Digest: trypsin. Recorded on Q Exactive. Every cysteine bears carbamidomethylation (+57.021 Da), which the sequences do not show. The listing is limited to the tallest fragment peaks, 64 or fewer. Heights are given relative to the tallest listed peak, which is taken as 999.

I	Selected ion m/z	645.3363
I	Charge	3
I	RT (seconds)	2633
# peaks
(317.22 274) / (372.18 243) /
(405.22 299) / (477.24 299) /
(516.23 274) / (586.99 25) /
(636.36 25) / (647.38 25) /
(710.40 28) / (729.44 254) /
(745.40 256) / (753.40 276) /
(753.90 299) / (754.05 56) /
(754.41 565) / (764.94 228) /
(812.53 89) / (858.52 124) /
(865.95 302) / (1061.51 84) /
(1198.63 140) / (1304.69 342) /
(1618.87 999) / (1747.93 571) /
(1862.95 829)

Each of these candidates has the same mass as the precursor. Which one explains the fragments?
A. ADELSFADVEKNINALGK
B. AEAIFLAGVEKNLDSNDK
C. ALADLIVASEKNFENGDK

Candidate A. b and y ions that find a matching peak: 9 for A, 1 for B and 1 for C.

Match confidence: 0.99
Identified fragments: y3 (317.22); internal ELSF (477.24); b5 (516.23); y12++ (636.36); y7 (729.44); y14++ (753.40); y14++ isotope (753.90); b16++ (865.95); y15 (1618.87); y16 (1747.93); y17 (1862.95)